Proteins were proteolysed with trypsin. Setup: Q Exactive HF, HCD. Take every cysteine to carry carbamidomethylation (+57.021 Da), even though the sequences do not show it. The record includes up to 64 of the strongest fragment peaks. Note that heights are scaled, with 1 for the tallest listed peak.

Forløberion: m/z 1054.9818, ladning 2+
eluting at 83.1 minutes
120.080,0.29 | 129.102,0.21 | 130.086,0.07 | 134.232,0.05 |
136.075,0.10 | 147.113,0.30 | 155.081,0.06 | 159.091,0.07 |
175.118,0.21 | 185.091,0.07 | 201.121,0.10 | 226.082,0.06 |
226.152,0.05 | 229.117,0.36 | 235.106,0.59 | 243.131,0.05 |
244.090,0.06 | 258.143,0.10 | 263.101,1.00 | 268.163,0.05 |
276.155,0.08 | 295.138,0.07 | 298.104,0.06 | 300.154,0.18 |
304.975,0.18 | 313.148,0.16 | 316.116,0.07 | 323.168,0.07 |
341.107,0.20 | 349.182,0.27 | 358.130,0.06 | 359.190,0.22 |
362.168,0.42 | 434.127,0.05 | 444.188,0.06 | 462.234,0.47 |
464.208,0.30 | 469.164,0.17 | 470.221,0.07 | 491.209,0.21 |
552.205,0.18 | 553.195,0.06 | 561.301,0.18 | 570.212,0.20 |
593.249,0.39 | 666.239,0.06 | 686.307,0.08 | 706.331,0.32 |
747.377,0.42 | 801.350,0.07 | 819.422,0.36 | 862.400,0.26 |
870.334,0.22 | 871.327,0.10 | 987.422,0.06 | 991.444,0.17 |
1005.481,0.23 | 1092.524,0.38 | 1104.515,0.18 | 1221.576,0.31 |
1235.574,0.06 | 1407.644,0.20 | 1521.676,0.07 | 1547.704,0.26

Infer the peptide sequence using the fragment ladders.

Precursor record: m/z 1054.9818 | charge 2+ | neutral mass 2107.949 Da.

y fragments, read from the C-terminus, starting with one water and one proton (19.018):
y1 147.113: +128.095 = K
y2 276.155: +129.042 = E
y3 462.234: +186.079 = W
y4 561.301: +99.067 = V
y5 747.377: +186.076 = W
y6 862.400: +115.023 = tentatively D
y7 991.444: +129.044 = E
y8 1104.515: +113.071 = L/I
y9 1235.574: +131.059 = M
y ion 1547.704: +312.130 = a gap of unknown composition
From: last y ion; to: whole peptide (MH+); difference: 561.25 = a gap of unknown composition

From a start of one proton (1.007), the b ions read from the N-terminal end:
b2 263.101: +262.094 = maybe D + F, or M + M; order not shown
b3 362.168: +99.067 = V
b4 491.209: +129.041 = E

Given the precursor mass, the b ion at 491.209 and the y ion at 1547.704 break bonds that are 71.05 apart: A

Reading, N- to C-terminus: <262.094>VEA<312.130>MLE<115.023>WVWEK (unresolved stretches are given as masses). Each L may be isoleucine.

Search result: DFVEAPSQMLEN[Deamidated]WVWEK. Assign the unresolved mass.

262.094 = DF (calculated 262.095)
312.130 = PSQ (calculated 312.143)
115.023 = N[Deamidated] (calculated 115.027)
The peptide's calculated mass is 2107.956 Da.

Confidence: very high, 99%
Annotation: 263.101 [b2+], 235.106 [a2+], 462.234 [y3+], 747.377 [y5+], 362.168 [b3+], 229.117 [VE internal], 147.113 [y1+], 120.080 [F immonium], 862.400 [y6+], 1547.704 [y12+], 129.102 [y1-H2O+], 491.209 [b4+], 561.301 [y4+], 1104.515 [y8+], 300.154 [VEA internal], 991.444 [y7+], 313.148 [PSQ internal], 201.121 [VE-CO internal], 258.143 [y2-H2O+], 276.155 [y2+], 185.091 [PS internal], 295.138 [PSQ-H2O internal], 159.091 [W immonium], 130.086 [y1-NH3+], 801.350 [y13-NH3++], 444.188 [PSQM internal], 1235.574 [y9+], 987.422 [b9-H2O+], 243.131 [LE internal]